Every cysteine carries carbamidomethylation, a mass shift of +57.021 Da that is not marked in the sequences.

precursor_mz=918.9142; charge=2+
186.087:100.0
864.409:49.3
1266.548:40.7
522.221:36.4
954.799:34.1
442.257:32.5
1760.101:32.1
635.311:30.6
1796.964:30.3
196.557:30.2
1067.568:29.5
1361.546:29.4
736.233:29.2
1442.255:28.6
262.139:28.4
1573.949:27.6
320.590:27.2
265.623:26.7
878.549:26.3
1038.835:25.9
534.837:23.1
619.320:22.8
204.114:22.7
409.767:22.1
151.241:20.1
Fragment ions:
262.139	y2 +DK
522.221	y4 +EM
635.311	y5 +L
864.409	y7 +TQ
1266.548	y11
186.087	b2 +GQ
Proposed peptide: GQLSGQSGEETQLEMDK [highly likely]
Molecular formula: C73H121N21O32S; Calculated mass: 1835.8207 Da; Mass error: -3.7 ppm; Matched intensity: 35%; Bond coverage: 6 of 16; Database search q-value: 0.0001; Neutral mass: 1835.814 Da

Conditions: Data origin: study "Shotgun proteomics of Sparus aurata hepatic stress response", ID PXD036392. The material is from Sparus aurata. The sample: material: liver; trial: overcrowding; time: 54 days. The protein sample was treated with trypsin for digestion. MS used: Q Exactive.